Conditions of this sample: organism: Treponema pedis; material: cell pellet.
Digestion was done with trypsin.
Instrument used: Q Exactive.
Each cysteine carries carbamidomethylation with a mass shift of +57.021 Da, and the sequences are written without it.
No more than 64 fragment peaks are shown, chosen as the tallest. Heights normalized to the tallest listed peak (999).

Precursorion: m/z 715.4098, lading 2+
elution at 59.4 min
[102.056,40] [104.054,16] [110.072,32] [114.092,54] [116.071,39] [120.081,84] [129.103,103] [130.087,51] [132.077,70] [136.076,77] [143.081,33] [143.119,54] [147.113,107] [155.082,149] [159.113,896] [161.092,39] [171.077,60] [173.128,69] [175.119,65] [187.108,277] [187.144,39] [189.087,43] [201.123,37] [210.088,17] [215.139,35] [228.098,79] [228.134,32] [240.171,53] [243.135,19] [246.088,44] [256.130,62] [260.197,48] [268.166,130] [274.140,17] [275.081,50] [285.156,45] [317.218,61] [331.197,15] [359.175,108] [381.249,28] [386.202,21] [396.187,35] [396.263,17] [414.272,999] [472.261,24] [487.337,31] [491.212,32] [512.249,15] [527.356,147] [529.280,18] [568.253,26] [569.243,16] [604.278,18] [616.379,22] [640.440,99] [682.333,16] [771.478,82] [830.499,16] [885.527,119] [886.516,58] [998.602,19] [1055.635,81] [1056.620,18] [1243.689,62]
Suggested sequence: SVSTGLNMLLPGIK
Estimated probability: 0.99
Mods: none | Molecular formula: C63H112N16O19S | Calculated monoisotopic mass: 1428.8010 Da | Intensity explained: 74% | Backbone bonds with an ion: 12 of 13 | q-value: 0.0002 | Source protein: Outer membrane efflux protein (TPE_0412, S5ZY33) | Position in protein: 327-340 | Precursor neutral mass: 1428.805 Da
Peak annotations: 414.272: y4, 159.113: a2, 187.108: b2, 155.082: internal PG, 527.356: y5, 268.166: internal LPG, 885.527: y8, 359.175: internal LNM, 147.113: y1, 129.103: y1-H2O, 640.440: y6, 771.478: y7, 1055.635: y10, 256.130: b3-H2O, 317.218: y3, 171.077: internal ST-H2O, 130.087: y1-NH3, 260.197: y2, 285.156: internal GLN, 189.087: internal ST, 161.092: internal ST-CO, 228.134: internal LN, 381.249: internal LLPG, 472.261: internal LNML, 386.202: internal TGLN, 998.602: y9, 396.263: y4-H2O, 274.140: b3, 104.054: M immonium